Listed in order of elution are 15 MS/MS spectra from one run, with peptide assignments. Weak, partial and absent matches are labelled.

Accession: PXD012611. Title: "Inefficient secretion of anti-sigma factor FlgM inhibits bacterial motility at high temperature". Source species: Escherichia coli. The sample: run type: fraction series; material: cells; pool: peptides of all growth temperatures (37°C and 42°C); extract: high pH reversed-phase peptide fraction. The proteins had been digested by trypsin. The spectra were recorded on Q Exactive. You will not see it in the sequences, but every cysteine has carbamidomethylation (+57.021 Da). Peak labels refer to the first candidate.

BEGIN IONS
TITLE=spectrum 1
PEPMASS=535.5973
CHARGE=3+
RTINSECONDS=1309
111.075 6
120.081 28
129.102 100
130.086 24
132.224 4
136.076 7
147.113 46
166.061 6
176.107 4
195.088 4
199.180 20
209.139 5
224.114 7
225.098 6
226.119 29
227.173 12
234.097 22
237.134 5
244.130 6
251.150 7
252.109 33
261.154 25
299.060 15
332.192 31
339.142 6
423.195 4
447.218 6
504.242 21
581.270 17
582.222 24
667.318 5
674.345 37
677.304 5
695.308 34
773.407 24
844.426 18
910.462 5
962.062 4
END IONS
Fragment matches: 147.113 is y1, 261.154 is y2, 332.192 is y3, 447.218 is y4, 224.114 is y4++, 504.242 is y5, 674.345 is y7, 773.407 is y8, 910.462 is y9, 252.109 is b3, 339.142 is b4, 582.222 is b7, 695.308 is b8, 129.102 is y1-H2O, 130.086 is y1-NH3, 244.130 is y2-NH3, 234.097 is b3-H2O, 677.304 is b8-H2O, 667.318 is a8, 195.088 is int(GH), 209.139 is int(HV-CO), 225.098 is int(HS), 237.134 is int(HV), 251.150 is int(IH)
Best candidate: GGHSGGEIHVGLGN[Deamidated]ANK
Assignment confidence: 95%

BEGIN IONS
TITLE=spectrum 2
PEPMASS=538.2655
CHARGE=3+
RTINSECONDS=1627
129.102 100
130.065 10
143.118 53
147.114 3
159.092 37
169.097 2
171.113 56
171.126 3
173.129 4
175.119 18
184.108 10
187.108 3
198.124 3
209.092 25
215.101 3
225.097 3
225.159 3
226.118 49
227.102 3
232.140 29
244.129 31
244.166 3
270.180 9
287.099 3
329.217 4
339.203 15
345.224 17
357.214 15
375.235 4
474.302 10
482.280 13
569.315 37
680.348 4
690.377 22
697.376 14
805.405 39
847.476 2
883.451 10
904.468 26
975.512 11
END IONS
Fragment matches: 175.119 is y1, 232.140 is y2, 345.224 is y3, 482.280 is y4, 569.315 is y5, 697.376 is y6, 883.451 is y7, 244.129 is b2, 357.214 is b3, 680.348 is y6-NH3, 226.118 is b2-H2O, 227.102 is b2-NH3, 339.203 is b3-H2O, 329.217 is a3, 143.118 is int(IG-CO), 171.113 is int(IG), 225.097 is int(SH), 287.099 is int(N[Deamidated]GN), 159.092 is immonium W
Best candidate: DKISN[Deamidated]GNWQSHIGR
Assignment confidence: 75%
Also possible: DKISNGN[Deamidated]WQSHIGR [10%]

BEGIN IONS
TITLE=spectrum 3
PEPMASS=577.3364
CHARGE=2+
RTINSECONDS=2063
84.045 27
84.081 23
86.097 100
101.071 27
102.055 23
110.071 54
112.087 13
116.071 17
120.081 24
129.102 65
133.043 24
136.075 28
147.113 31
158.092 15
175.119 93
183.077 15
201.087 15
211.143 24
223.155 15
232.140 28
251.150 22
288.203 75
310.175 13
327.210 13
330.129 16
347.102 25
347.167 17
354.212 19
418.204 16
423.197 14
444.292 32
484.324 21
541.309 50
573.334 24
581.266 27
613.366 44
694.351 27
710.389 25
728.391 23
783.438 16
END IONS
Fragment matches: 175.119 is y1, 484.324 is y4, 613.366 is y5, 728.391 is y6, 541.309 is b5, 783.438 is b7, 158.092 is y1-NH3, 354.212 is y3-NH3, 710.389 is y6-H2O, 129.102 is a2, 84.045 is immonium E-H2O, 86.097 is immonium L/I, 102.055 is immonium E, 112.087 is immonium R-NH3
Best candidate: GVLRN[Deamidated]ELPVR
Assignment confidence: 99%

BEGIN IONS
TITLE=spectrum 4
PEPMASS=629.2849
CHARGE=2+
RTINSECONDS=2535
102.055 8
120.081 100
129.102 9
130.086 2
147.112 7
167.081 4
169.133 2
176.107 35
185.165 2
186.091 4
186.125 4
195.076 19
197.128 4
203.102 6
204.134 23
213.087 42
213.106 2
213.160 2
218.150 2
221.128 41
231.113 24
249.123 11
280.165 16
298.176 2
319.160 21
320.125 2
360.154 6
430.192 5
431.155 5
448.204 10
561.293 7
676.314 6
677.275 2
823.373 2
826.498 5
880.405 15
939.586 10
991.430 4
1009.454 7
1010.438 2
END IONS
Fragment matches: 147.112 is y1, 204.134 is y2, 319.160 is y3, 448.204 is y4, 561.293 is y5, 676.314 is y6, 823.373 is y7, 880.405 is y8, 1009.454 is y9, 249.123 is b2, 129.102 is y1-H2O, 130.086 is y1-NH3, 186.125 is y2-H2O, 430.192 is y4-H2O, 991.430 is y9-H2O, 231.113 is b2-H2O, 360.154 is b3-H2O, 221.128 is a2, 320.125 is int(GFD), 102.055 is immonium E, 120.081 is immonium F
Best candidate: FTEGFDIEN[Deamidated]GK
Assignment confidence: 99%

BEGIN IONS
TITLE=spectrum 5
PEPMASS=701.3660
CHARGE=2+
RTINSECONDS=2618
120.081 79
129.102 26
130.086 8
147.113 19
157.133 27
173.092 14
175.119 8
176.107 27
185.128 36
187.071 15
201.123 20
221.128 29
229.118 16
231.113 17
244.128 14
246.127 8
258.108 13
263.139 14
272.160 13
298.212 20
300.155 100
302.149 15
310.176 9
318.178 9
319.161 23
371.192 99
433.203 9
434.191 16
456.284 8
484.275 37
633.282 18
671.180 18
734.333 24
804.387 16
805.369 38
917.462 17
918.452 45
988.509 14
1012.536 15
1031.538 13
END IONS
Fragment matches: 147.113 is y1, 319.161 is y3, 434.191 is y4, 633.282 is y6, 734.333 is y7, 805.369 is y8, 918.452 is y9, 1031.538 is y10, 187.071 is b2, 300.155 is b3, 371.192 is b4, 484.275 is b5, 129.102 is y1-H2O, 130.086 is y1-NH3, 244.128 is y2-H2O, 272.160 is a3, 456.284 is a5, 157.133 is int(IA-CO), 173.092 is int(AT), 185.128 is int(IA), 201.123 is int(DI-CO), 229.118 is int(DI), 298.212 is int(IAI)
Best candidate: ADIAIIATAQN[Deamidated]GN[Deamidated]K
Assignment confidence: 80%
Also possible: ADIAIIATAQ[Deamidated]N[Deamidated]GNK [15%]

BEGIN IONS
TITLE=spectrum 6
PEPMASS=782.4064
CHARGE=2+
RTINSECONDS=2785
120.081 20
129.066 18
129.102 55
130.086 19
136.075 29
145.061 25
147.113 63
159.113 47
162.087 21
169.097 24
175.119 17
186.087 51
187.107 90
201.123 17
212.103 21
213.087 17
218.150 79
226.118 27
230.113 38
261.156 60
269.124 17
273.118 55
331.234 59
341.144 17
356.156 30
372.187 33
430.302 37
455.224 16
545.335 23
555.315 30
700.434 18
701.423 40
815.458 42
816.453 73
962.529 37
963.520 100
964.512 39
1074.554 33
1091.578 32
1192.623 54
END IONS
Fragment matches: 147.113 is y1, 218.150 is y2, 331.234 is y3, 430.302 is y4, 545.335 is y5, 701.423 is y7, 816.453 is y8, 963.520 is y9, 1091.578 is y10, 1192.623 is y11, 187.107 is b2, 372.187 is b4, 129.102 is y1-H2O, 130.086 is y1-NH3, 201.123 is y2-NH3, 1074.554 is y10-NH3, 169.097 is b2-H2O, 226.118 is b3-H2O, 455.224 is b5-H2O, 159.113 is a2, 145.061 is int(SG), 186.087 is int(GQ), 212.103 is int(QT-H2O), 230.113 is int(QT), 273.118 is int(SGQ), 120.081 is immonium F
Best candidate: VSGQTQFN[Deamidated]GVN[Deamidated]VLAK
Assignment confidence: 98%

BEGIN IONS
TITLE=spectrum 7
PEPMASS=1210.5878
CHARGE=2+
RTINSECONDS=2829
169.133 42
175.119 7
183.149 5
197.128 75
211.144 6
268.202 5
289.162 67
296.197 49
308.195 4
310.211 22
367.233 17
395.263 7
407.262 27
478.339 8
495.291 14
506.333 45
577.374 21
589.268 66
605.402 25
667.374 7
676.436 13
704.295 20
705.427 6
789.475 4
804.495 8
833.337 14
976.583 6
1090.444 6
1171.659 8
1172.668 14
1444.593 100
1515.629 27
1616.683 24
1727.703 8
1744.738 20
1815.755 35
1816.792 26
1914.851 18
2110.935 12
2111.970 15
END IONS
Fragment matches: 175.119 is y1, 289.162 is y2, 589.268 is y5, 704.295 is y6, 833.337 is y7, 1090.444 is y9, 1444.593 is y12, 1515.629 is y13, 1616.683 is y14, 1744.738 is y15, 1815.755 is y16, 1914.851 is y17, 197.128 is b2, 310.211 is b3, 407.262 is b4, 506.333 is b5, 605.402 is b6, 676.436 is b7, 804.495 is b8, 976.583 is b10, 1727.703 is y15-NH3, 169.133 is a2, 478.339 is a5, 183.149 is int(PL-CO), 211.144 is int(PL), 296.197 is int(PVV), 308.195 is int(PLP), 367.233 is int(PVVA), 495.291 is int(PVVAQ), 577.374 is int(PLPVVA)
Best candidate: VPLPVVAQTAPEQQEEN[Deamidated]NADNR
Assignment confidence: 98%

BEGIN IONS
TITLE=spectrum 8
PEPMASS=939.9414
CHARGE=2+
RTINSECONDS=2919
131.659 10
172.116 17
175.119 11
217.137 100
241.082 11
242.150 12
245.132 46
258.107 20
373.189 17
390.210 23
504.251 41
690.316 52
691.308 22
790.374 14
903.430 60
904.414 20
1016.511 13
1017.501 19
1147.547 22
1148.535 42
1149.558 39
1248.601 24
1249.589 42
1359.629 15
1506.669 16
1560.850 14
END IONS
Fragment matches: 175.119 is y1, 390.210 is y4, 504.251 is y5, 690.316 is y7, 904.414 is y9, 1017.501 is y10, 1148.535 is y11, 1249.589 is y12, 1506.669 is y14, 245.132 is b2, 373.189 is b3, 1359.629 is y13-H2O, 217.137 is a2, 242.150 is int(IQ), 258.107 is int(QE)
Best candidate: MIQEQTMLN[Deamidated]VADNSGAR
Assignment confidence: 20%
Also possible: MIQEQTMLNVADNSGAR isolated at M+1 [20%]; MIQEQ[Deamidated]TMLNVADNSGAR [10%]; MIQEQTMLNVADN[Deamidated]SGAR [10%]

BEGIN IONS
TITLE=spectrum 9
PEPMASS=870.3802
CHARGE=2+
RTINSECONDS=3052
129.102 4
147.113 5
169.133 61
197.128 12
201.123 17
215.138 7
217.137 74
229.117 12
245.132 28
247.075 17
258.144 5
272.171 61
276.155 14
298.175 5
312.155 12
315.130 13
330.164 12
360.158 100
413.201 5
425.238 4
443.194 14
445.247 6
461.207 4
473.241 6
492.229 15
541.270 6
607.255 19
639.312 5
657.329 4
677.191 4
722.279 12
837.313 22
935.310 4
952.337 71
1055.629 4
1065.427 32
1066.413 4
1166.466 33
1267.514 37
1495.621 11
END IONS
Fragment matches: 147.113 is y1, 276.155 is y2, 492.229 is y4, 607.255 is y5, 722.279 is y6, 837.313 is y7, 952.337 is y8, 1065.427 is y9, 1166.466 is y10, 1267.514 is y11, 1495.621 is y13, 245.132 is b2, 360.158 is b3, 473.241 is b4, 129.102 is y1-H2O, 258.144 is y2-H2O, 935.310 is y8-NH3, 657.329 is b6-H2O, 217.137 is a2, 445.247 is a4, 197.128 is int(LT-H2O), 201.123 is int(DL-CO), 215.138 is int(LT), 229.117 is int(DL), 247.075 is int(MD), 312.155 is int(DLT-H2O), 330.164 is int(DLT), 461.207 is int(MDLT)
Best candidate: LMDLTTLN[Deamidated]DDDTDEK
Assignment confidence: 99%

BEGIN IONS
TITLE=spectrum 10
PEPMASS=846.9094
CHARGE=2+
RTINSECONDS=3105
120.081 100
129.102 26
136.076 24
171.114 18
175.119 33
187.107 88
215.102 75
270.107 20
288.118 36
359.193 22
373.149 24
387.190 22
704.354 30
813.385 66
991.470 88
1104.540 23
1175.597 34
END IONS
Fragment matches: 175.119 is y1, 704.354 is y6, 991.470 is y9, 1104.540 is y10, 1175.597 is y11, 288.118 is b3, 387.190 is b4, 270.107 is b3-H2O, 359.193 is a4
Best candidate: ESAVMAITAN[Deamidated]ELDTAR
Assignment confidence: 90%

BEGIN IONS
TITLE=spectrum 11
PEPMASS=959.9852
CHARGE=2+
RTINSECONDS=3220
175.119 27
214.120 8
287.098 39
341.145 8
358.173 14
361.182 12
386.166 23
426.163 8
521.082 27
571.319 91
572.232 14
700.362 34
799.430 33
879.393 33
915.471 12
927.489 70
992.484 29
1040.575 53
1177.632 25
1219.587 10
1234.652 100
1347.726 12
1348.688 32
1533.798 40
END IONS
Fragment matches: 175.119 is y1, 361.182 is y3, 571.319 is y5, 700.362 is y6, 799.430 is y7, 927.489 is y8, 1040.575 is y9, 1177.632 is y10, 1234.652 is y11, 1347.726 is y12, 1533.798 is y14, 287.098 is b3, 386.166 is b4, 572.232 is b6, 879.393 is b9, 992.484 is b10, 426.163 is b5-NH3, 358.173 is a4, 214.120 is int(NV)
Best candidate: N[Deamidated]GNVGEIGHIQVEPLGER
Assignment confidence: 85%
Also possible: NGN[Deamidated]VGEIGHIQVEPLGER [10%]

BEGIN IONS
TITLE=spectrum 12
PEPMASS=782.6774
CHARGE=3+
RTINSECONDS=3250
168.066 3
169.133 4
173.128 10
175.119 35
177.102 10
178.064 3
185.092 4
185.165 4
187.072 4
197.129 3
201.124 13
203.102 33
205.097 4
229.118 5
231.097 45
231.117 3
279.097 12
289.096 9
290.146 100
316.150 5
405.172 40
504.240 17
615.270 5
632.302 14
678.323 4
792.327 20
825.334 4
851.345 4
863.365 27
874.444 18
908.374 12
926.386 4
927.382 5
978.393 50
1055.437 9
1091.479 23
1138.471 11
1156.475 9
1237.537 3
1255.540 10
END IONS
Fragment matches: 175.119 is y1, 290.146 is y2, 405.172 is y3, 504.240 is y4, 632.302 is y5, 792.327 is y6, 863.365 is y7, 978.393 is y8, 1091.479 is y9, 231.097 is b2, 851.345 is b7, 1055.437 is b9, 1156.475 is b10, 1255.540 is b11, 615.270 is y5-NH3, 1138.471 is b10-H2O, 1237.537 is b11-H2O, 203.102 is a2, 173.128 is int(TV-CO), 177.102 is int(GF-CO), 187.072 is int(DA), 201.124 is int(TV), 205.097 is int(GF), 229.118 is int(LD), 289.096 is int(CQ)
Best candidate: TEFDKDN[Deamidated]GFTVLDACQVN[Deamidated]DR
Assignment confidence: 90%

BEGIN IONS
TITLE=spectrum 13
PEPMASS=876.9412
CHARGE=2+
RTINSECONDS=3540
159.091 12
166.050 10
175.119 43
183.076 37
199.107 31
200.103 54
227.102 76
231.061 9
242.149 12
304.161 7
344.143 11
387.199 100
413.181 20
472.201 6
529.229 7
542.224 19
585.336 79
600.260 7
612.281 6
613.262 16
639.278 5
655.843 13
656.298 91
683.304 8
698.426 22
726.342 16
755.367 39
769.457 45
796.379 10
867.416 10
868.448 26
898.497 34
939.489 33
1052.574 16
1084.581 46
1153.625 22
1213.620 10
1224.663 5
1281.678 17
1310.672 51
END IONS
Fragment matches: 175.119 is y1, 387.199 is y3, 656.298 is y6, 755.367 is y7, 868.448 is y8, 939.489 is y9, 1052.574 is y10, 1153.625 is y11, 1224.663 is y12, 1281.678 is y13, 231.061 is b2, 344.143 is b3, 472.201 is b4, 529.229 is b5, 600.260 is b6, 542.224 is y5-NH3, 639.278 is y6-NH3, 683.304 is b7-H2O, 796.379 is b8-H2O, 867.416 is b9-H2O, 242.149 is int(LQ)
Best candidate: N[Deamidated]DLQGATLAIVPGDPDR
Assignment confidence: 99%

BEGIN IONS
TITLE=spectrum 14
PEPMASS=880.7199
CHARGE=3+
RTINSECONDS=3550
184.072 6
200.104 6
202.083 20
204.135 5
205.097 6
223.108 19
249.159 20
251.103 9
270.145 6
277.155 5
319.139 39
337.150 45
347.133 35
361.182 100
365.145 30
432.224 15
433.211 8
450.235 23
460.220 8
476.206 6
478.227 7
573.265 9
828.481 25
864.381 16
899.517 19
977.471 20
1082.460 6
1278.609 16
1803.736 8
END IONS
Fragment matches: 361.182 is y3, 476.206 is y4, 573.265 is y5, 864.381 is y8, 977.471 is y9, 202.083 is b3, 365.145 is b4, 478.227 is b5, 184.072 is b3-H2O, 347.133 is b4-H2O, 460.220 is b5-H2O, 337.150 is a4, 450.235 is a5, 205.097 is int(GF), 223.108 is int(SY-CO), 249.159 is int(YI-CO), 251.103 is int(SY), 277.155 is int(YI)
Best candidate: GGSYIYSSEEGFRDDIGSFPN[Deamidated]GER
Assignment confidence: 90%

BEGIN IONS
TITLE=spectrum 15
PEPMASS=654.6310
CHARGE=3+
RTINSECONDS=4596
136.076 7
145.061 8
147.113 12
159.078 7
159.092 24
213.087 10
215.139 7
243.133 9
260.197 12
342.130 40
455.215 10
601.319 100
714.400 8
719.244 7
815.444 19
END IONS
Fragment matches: 147.113 is y1, 260.197 is y2, 601.319 is y5, 714.400 is y6, 815.444 is y7, 719.244 is b7, 145.061 is a2, 213.087 is int(PD), 215.139 is int(TI), 243.133 is int(LE), 342.130 is int(PDE), 455.215 is int(IPDE), 159.092 is immonium W
Best candidate: N[Deamidated]GGDMGWLEDATIPDELK
Assignment confidence: 90%